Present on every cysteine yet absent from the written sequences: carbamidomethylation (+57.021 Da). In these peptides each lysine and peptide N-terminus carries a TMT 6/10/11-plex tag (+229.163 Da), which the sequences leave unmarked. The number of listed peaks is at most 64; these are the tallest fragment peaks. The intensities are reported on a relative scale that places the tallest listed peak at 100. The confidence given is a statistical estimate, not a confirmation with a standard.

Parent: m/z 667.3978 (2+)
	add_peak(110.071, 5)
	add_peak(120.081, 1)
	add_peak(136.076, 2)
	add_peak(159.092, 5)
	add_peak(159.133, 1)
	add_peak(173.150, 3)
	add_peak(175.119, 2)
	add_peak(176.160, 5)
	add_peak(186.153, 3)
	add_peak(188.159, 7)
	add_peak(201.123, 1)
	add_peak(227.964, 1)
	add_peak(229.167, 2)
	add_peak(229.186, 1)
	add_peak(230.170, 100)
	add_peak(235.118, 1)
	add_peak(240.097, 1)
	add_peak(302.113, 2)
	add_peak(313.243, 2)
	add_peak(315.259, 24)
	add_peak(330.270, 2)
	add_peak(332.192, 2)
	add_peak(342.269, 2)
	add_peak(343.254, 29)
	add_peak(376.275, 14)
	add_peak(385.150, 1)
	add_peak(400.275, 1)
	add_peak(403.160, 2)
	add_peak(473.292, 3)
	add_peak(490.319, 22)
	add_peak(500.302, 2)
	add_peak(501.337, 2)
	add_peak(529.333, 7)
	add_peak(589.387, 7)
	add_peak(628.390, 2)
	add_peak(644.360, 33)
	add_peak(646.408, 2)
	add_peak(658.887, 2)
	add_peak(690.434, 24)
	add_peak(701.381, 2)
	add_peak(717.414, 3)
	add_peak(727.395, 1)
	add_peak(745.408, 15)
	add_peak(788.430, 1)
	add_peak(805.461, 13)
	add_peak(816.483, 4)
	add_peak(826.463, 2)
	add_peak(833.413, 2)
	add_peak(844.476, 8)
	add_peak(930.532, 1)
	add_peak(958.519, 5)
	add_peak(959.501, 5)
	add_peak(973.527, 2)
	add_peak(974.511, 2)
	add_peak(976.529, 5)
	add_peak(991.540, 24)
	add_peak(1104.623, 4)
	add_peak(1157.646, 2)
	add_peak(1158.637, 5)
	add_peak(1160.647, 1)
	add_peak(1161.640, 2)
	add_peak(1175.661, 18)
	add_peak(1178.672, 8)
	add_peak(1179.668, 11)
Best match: IWDTVNK
Estimated probability: 0.99
Elemental formula: C56[13C]8H102N12[15N]2O16
Calculated monoisotopic mass: 1332.7807 Da
Explained intensity: 76%
Cleavages seen: 6 of 6
Residues whose order the peaks leave open: none
Ion assignments: 159.092 -> imm. W | 201.123 -> TV internal | 230.170 -> tag ion | 302.113 -> WD internal | 315.259 -> a1 | 343.254 -> b1 | 376.275 -> y1 | 385.150 -> WDT-H2O internal | 403.160 -> WDT internal | 473.292 -> y2-NH3 | 490.319 -> y2 | 501.337 -> a2 | 529.333 -> b2 | 589.387 -> y3 | 644.360 -> b3 | 658.887 -> precursor-NH3++ | 690.434 -> y4 | 717.414 -> a4 | 727.395 -> b4-H2O | 745.408 -> b4 | 788.430 -> y5-NH3 | 805.461 -> y5 | 816.483 -> a5 | 826.463 -> b5-H2O | 844.476 -> b5 | 958.519 -> b6 | 973.527 -> y6-H2O | 974.511 -> y6-NH3 | 991.540 -> y6

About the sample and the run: The sample originates from Drosophila melanogaster. Sample details: material: embryos; time: 18-24 h after egg laying; extract: anti-HA immunoprecipitation; mixed conditions: BRWD3-HA IP and Oregon-R control IP, 3 replicates each. Digestion: trypsin. Recorded with HCD fragmentation (instrument: Orbitrap Fusion).